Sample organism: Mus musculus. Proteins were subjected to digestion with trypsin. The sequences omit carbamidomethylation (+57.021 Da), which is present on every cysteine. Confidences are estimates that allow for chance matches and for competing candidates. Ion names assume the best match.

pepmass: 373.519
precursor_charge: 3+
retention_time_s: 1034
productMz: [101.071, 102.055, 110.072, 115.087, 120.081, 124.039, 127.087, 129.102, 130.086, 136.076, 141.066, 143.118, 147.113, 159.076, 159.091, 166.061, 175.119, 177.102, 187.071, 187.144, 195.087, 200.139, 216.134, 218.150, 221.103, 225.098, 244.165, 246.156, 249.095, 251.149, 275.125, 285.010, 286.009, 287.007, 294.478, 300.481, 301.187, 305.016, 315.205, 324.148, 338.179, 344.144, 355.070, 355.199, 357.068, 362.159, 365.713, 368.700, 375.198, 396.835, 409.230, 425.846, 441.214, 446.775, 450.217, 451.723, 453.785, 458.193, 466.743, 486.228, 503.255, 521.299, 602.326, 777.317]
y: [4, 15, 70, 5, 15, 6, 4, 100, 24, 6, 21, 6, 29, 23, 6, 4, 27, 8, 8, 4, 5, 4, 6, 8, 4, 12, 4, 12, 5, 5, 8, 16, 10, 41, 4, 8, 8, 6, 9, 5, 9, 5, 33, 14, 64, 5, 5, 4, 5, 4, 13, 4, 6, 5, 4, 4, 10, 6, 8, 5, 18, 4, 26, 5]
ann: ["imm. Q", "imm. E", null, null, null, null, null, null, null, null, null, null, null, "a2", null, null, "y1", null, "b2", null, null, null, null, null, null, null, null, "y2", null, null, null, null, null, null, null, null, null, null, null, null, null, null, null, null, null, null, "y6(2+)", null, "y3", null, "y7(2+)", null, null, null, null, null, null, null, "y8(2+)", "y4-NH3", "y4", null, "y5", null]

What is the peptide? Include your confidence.
GEDSKVQEAR
P(correct): 99%
Also possible: none

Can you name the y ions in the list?
y1, y2, y3, y4, y5, y6, y7 and y8.